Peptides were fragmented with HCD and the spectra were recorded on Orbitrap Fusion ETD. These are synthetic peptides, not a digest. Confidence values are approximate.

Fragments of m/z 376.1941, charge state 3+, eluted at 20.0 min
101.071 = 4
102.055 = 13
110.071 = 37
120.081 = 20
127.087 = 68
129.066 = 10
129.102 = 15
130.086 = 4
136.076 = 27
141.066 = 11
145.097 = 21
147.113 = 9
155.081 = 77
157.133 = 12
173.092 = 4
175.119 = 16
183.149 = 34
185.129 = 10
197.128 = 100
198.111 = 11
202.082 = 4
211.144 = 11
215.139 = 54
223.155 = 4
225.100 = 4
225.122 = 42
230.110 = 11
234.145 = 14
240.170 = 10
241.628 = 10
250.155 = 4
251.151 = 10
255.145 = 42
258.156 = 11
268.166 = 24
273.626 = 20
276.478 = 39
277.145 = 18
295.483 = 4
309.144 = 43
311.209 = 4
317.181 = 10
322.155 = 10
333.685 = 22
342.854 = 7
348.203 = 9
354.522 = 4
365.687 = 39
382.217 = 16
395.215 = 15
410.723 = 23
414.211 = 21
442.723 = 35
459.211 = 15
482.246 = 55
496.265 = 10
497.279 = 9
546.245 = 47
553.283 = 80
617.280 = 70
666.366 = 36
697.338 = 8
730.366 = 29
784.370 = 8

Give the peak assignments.
175.119 → y_1 +R
322.155 → y_2 +M[Oxidation]
459.211 → y_3 +H
230.110 → y_3++
546.245 → y_4 +S
273.626 → y_4++
617.280 → y_5 +A
309.144 → y_5++
730.366 → y_6 +L
365.687 → y_6++
414.211 → y_7++ +P
276.478 → y_7+++
442.723 → y_8++ +G
295.483 → y_8+++
258.156 → y_2-CH4SO
395.215 → y_3-CH4SO
198.111 → y_3-CH4SO++
482.246 → y_4-CH4SO
241.628 → y_4-CH4SO++
553.283 → y_5-CH4SO
277.145 → y_5-CH4SO++
666.366 → y_6-CH4SO
333.685 → y_6-CH4SO++
382.217 → y_7-CH4SO++
410.723 → y_8-CH4SO++
225.122 → b_2-H2O
102.055 → a_1
215.139 → a_2
268.166 → internal-LGP
110.071 → immonium H

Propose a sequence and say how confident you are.
ELGPLASHM[Oxidation]R (confidence 99%)